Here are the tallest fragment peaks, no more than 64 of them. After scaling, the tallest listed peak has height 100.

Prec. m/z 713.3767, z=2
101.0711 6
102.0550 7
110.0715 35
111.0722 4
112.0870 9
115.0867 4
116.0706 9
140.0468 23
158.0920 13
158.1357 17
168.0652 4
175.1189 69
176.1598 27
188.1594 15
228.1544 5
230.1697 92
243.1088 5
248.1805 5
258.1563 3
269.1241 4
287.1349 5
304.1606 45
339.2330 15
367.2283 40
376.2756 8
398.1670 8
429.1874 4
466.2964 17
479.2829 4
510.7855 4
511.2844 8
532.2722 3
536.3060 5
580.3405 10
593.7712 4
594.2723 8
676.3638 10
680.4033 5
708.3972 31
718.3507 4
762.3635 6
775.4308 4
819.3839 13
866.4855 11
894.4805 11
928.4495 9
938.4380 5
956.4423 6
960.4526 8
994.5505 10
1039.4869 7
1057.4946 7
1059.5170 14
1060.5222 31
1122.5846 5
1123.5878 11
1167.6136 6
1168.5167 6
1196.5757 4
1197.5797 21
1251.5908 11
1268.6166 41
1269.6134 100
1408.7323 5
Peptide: [TMT6plex]-HVNQWVEER
ID confidence: 0.99
Chemical formula: C60[13C]4H97N18[15N]O18; Calculated mass: 1424.7364 Da; Mass error: +1.7 ppm; Share of listed intensity explained: 48%; Backbone bonds with an ion: 7 of 8; Taxon: Nematostella vectensis; Order not shown by the fragments: V6-E7
Labelled peaks:
| m/z | ion |
|---|---|
| 175.1189 | y(1) |
| 304.1606 | y(2) |
| 532.2722 | y(4) |
| 718.3507 | y(5) |
| 960.4526 | y(7) |
| 1059.5170 | y(8) |
| 367.2283 | b(1) |
| 466.2964 | b(2) |
| 580.3405 | b(3) |
| 708.3972 | b(4) |
| 894.4805 | b(5) |
| 1122.5846 | b(7) |
| 158.0920 | y(1)-NH3 |
| 287.1349 | y(2)-NH3 |
| 339.2330 | a(1) |
| 680.4033 | a(4) |
| 866.4855 | a(5) |
| 429.1874 | int NQW |
| 101.0711 | imm Q |
| 102.0550 | imm E |
| 110.0715 | imm H |
| 112.0870 | imm R-NH3 |
| 230.1697 | whole tag |

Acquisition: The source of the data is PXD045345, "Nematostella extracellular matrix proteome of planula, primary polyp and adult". The sample was prepared from Nematostella vectensis. Sample details: material: decellularized mesoglea (extracellular matrix). Proteolysis was carried out with trypsin. MS used: Q Exactive.